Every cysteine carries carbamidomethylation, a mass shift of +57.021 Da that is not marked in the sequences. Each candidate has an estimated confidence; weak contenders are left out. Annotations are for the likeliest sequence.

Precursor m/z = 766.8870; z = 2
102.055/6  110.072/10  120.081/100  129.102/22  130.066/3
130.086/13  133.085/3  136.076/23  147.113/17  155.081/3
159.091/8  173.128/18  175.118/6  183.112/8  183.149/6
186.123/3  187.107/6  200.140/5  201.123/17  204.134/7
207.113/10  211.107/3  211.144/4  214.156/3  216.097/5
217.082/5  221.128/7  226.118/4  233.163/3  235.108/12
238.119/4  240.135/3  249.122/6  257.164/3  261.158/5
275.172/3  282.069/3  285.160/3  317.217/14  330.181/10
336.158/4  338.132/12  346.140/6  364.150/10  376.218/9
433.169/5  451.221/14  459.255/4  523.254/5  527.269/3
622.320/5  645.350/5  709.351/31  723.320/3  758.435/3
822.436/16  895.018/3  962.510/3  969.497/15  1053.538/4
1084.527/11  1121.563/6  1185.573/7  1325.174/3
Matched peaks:
mz,ion
147.113,y1+
275.172,y2+
376.218,y3+
523.254,y4+
622.320,y5+
709.351,y6+
822.436,y7+
969.497,y8+
1084.527,y9+
1185.573,y10+
201.123,b2+
129.102,y1-H2O+
130.086,y1-NH3+
459.255,y4-CH4SO+
645.350,y6-CH4SO+
758.435,y7-CH4SO+
183.112,b2-H2O+
330.181,b3-H2O+
173.128,a2+
187.107,internal SV
207.113,internal SF-CO
217.082,internal TD
221.128,internal FT-CO
233.163,internal FL-CO
235.108,internal SF
249.122,internal FT
261.158,internal FL
346.140,internal FTD-H2O
364.150,internal FTD
120.081,imm F
Likeliest peptide: ISFTDFLSVM[Oxidation]TQK (confidence 99%)
Molecular formula: C69H109N15O22S | Precursor mass error: +0.1 ppm | Protein match: Centrin, EF-hand protein, 2 (cetn2, A0A0R4IVN1) | Location: 84-96 | Organism: Danio rerio | Observed mass: 1531.759 Da

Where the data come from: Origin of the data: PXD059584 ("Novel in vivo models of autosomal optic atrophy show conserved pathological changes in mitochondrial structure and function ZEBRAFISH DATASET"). The sample was taken from Danio rerio. Sample conditions: material: larval heads. The protease used was trypsin. The instrument in this experiment was Q Exactive. Fragment peaks have been charge-reduced to 1+ wherever their charge could be determined.